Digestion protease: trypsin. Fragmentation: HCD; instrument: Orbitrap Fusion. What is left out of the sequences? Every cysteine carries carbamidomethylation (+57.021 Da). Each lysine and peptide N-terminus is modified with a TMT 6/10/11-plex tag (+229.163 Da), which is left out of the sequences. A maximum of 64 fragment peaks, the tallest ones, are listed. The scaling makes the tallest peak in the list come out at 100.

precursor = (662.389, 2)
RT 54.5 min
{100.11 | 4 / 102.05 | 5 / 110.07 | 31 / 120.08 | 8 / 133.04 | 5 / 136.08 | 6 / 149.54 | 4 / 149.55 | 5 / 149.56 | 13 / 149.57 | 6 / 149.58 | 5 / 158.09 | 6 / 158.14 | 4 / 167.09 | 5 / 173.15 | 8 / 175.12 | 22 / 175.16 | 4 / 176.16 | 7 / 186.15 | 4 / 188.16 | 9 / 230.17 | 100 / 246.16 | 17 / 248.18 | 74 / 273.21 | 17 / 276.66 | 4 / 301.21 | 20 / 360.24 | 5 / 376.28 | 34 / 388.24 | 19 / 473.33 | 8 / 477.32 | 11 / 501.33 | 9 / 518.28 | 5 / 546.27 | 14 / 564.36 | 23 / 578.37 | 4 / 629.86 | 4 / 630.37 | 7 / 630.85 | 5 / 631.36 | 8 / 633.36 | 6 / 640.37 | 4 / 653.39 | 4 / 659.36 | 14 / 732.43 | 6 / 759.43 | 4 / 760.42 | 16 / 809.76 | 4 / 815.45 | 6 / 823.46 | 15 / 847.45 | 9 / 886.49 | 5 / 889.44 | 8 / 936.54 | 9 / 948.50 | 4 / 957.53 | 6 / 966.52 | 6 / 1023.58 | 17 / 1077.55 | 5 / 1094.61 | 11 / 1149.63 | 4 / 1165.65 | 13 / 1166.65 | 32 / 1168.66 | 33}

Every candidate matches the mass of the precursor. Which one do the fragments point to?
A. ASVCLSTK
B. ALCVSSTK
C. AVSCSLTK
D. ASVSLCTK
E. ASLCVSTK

Result: E, ASLCVSTK. Count the b and y ions that match: 10 for A, 8 for B, 6 for C, 8 for D and 12 for E.

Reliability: firm
Assignments:
y(1) 376.28
y(2) 477.32
y(3) 564.36
y(5) 823.46
y(6) 936.54
y(7) 1023.58
b(1) 301.21
b(2) 388.24
b(3) 501.33
b(5) 760.42
b(6) 847.45
b(7) 948.50
a(1) 273.21
a(2) 360.24
a(3) 473.33
a(5) 732.43
prec-H2O++ 653.39
imm(C(cam)) 133.04
whole tag 230.17